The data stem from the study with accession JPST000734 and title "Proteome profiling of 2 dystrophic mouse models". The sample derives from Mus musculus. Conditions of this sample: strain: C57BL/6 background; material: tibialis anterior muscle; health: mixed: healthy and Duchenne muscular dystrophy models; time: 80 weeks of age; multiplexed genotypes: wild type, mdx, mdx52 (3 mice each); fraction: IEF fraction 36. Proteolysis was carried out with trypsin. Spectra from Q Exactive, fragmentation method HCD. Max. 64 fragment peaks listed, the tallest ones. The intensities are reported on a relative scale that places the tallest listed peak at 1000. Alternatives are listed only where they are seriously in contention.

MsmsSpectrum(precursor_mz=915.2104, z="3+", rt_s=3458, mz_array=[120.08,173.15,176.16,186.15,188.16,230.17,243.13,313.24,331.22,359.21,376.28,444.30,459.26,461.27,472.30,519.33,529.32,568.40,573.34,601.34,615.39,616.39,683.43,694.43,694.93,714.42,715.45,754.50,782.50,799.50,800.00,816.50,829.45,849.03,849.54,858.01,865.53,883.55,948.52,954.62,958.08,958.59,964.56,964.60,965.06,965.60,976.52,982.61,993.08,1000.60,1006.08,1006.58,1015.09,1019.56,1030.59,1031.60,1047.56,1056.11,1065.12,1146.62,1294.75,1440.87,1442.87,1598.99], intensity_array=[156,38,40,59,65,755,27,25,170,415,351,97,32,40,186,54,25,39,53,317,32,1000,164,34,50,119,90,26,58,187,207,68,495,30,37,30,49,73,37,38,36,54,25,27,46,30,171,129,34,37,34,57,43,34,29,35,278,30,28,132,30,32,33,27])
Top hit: (tmt)-EIELDFAVPLK(tmt)DVTVPE(me)K(tmt)
Conf.: 0.90
Calculated monoisotopic mass: 2742.6028 Da; Error: +2.4 ppm; Matched intensity: 87%; Bonds covered: 15 of 17; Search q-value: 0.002; Species: Mus musculus
Annotation: 616.39 is y3; 230.17 is tag ion; 829.45 is b5; 359.21 is b1; 376.28 is y1; 601.34 is b3; 1047.56 is b7; 800.00 is y10^2+ M+1; 799.50 is y10^2+; 472.30 is b2; 976.52 is b6; 331.22 is a1; 683.43 is internal PLK(tmt)D; 120.08 is Imm-F; 1146.62 is b8; 714.42 is b4; 444.30 is a2; 715.45 is y4; 883.55 is internal PLK(tmt)DVT; 816.50 is y5; 782.50 is internal PLK(tmt)DV; 1006.58 is b14-H2O^2+ M+1; 519.33 is y2; 958.59 is y13^2+ M+1; 573.34 is a3; 694.93 is y8^2+ M+1; 965.06 is b13^2+ M+1; 1015.09 is b14^2+; 568.40 is internal PLK(tmt); 849.54 is y11^2+ M+1; 948.52 is a6; 958.08 is y13^2+; 1031.60 is y7 M+1; 694.43 is y8^2+; 1006.08 is b14-H2O^2+; 1019.56 is a7; 849.03 is y11^2+; 1056.11 is b15-NH3^2+; 1030.59 is y7; 243.13 is internal IE; 964.56 is b13^2+